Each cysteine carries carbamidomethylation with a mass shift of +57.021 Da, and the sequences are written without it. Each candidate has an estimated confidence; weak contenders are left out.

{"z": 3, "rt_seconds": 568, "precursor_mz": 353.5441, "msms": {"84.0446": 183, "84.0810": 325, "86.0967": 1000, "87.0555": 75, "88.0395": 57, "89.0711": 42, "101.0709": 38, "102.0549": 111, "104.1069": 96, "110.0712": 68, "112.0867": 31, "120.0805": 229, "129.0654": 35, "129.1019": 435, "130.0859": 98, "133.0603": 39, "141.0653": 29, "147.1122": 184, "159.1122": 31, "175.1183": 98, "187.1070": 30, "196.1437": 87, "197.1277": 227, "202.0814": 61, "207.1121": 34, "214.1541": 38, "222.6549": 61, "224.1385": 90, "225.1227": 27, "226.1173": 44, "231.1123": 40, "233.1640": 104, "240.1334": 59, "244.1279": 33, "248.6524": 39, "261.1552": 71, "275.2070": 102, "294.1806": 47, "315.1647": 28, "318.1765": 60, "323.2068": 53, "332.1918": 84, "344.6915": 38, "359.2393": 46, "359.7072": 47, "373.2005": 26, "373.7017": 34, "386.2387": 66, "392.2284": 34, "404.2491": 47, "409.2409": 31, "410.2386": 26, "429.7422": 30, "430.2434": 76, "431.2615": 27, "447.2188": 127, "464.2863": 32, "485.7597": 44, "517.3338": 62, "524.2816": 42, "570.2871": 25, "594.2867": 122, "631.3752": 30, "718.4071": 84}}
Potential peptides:
- QIVSNLEKK (0.50)
- QLVSNLEKK (0.50)
Mass alone cannot separate the I and L versions.
Assigned peaks, taking the likeliest candidate: {"84.04": "immonium E-H2O", "84.08": "immonium K-NH3", "86.10": "immonium L/I", "87.06": "immonium N", "101.07": "a_1+", "102.05": "immonium E", "129.10": "y_1-H2O+", "130.09": "y_1-NH3+", "147.11": "y_1+", "214.15": "a_2+", "224.14": "b_2-H2O+", "225.12": "b_2-NH3+", "275.21": "y_2+", "315.16": "int(SNL)", "323.21": "b_3-H2O+", "359.71": "y_6++", "386.24": "y_3-H2O+", "404.25": "y_3+", "409.24": "y_7++", "410.24": "b_4-H2O+", "517.33": "y_4+", "524.28": "b_5-H2O+", "631.38": "y_5+", "718.41": "y_6+"}

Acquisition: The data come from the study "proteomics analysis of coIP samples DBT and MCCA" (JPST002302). Species of origin: Mus musculus. Experimental condition: genotype: wild type; treatment: anti-MCCA antibody pull-down. The proteins had been digested by trypsin. Fragmentation: HCD; instrument: Q Exactive.